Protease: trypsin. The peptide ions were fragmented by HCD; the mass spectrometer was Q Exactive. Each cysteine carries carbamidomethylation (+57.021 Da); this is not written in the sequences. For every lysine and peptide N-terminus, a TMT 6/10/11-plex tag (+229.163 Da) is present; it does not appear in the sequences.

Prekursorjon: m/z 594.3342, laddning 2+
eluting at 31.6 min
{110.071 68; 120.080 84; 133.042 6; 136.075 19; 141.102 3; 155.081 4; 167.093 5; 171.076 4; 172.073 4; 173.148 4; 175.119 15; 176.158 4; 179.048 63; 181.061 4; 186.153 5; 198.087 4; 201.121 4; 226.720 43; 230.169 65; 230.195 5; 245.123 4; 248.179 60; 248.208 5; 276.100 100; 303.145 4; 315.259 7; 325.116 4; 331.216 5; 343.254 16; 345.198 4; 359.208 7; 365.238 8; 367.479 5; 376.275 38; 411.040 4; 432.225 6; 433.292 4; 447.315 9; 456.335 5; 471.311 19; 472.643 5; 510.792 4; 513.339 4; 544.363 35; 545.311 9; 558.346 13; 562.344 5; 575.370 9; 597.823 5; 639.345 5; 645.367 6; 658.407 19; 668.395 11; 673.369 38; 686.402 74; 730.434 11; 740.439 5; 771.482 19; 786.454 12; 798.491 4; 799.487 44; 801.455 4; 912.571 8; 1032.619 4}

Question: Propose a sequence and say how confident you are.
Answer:
1) LQSQLLPC: 0.99

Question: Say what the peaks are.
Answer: 133.042 imm. C(cam), 179.048 y1, 230.169 intact tag, 276.100 y2, 315.259 a1, 343.254 b1, 471.311 b2, 558.346 b3, 658.407 a4, 668.395 b4-H2O, 686.402 b4, 771.482 a5, 799.487 b5, 912.571 b6

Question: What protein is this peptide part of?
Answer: Red chlorophyll catabolite reductase, chloroplastic (RCCR, Q8LDU4), residues 77 to 84 (shared; other genes: 2).